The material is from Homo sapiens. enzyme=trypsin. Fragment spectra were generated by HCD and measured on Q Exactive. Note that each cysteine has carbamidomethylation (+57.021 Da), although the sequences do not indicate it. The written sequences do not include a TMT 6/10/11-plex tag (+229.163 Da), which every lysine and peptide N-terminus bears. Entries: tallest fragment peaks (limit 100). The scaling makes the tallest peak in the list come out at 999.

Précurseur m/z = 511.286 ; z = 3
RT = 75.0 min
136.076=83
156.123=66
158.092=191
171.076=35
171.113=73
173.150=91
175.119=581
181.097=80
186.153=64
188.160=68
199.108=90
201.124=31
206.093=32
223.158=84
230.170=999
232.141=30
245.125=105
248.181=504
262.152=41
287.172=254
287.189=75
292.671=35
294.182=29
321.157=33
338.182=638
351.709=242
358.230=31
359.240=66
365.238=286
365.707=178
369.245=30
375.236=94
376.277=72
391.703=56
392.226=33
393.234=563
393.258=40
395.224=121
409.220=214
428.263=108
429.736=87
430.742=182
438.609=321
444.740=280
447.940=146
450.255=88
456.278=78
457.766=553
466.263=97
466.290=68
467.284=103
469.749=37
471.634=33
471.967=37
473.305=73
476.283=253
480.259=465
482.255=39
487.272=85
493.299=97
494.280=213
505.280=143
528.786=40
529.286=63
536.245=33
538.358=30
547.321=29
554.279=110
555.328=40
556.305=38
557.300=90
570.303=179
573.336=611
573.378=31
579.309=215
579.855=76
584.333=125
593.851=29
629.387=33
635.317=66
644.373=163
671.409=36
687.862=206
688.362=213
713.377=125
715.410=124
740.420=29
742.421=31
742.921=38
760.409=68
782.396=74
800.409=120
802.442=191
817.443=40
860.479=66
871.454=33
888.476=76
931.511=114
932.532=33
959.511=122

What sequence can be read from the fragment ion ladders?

From precursor m/z 511.286 and charge 3+, the neutral mass comes to 1530.836 Da.

y ladder, read from the C-terminal end, beginning with water plus a proton (19.018):
y1 175.119: +156.101 = R
y2 262.152: +87.033 = S
y3 375.236: +113.084 = L/I
y4 476.283: +101.047 = T
y5 573.336: +97.053 = P
y6 644.373: +71.037 = A
y7 715.410: +71.037 = A
y8 802.442: +87.032 = S
From the last y ion to the intact peptide (MH+): 729.40 = an open gap

Here is the b series, read from the N-terminus and starting from a proton (1.007):
b2 473.305: +472.298 = a gap, perhaps R + S, after taking off the terminal +229.16
b? 817.443: +344.138 = an open gap
b? 888.476: +71.033 = A
b? 959.511: +71.035 = A

Given the precursor mass, the b ion at 473.305 and the y ion at 802.442 break bonds that are 257.10 apart: a gap, perhaps A + W, or E + Q

What the steps support is {472.298}{257.10}SAAPTLSR; they leave the rest open. Mass does not tell L from I, so L stands for either.

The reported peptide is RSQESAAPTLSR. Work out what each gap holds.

472.298 Da is (tmt)-RS, whose residues add up to 472.296.
257.10 Da is QE, whose residues add up to 257.101.
Its calculated mass is 1530.832 Da, and the precursor gives 1530.836.

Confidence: very strong, 99%
Identified fragments:
- y(1)-NH3, 158.09
- y(1), 175.12
- tag ion, 230.17
- y(2)-NH3, 245.13
- y(2), 262.15
- y(5)++, 287.17
- b(3)-NH3++, 292.67
- b(4)++, 365.71
- y(3), 375.24
- b(5)++, 409.22
- b(6)++, 444.74
- b(2)-NH3, 456.28
- b(2), 473.31
- y(4), 476.28
- b(7)++, 480.26
- precursor-H2O+++, 505.28
- b(8)++, 528.79
- y(5)-H2O, 555.33
- y(5)-NH3, 556.31
- b(9)-H2O++, 570.30
- y(5), 573.34
- b(9)++, 579.31
- b(3)-NH3, 584.33
- y(6), 644.37
- b(4)-NH3, 713.38
- y(7), 715.41
- b(5)-NH3, 800.41
- y(8), 802.44
- b(5), 817.44
- a(6), 860.48
- b(6)-NH3, 871.45
- b(6), 888.48
- a(7), 931.51
- b(7), 959.51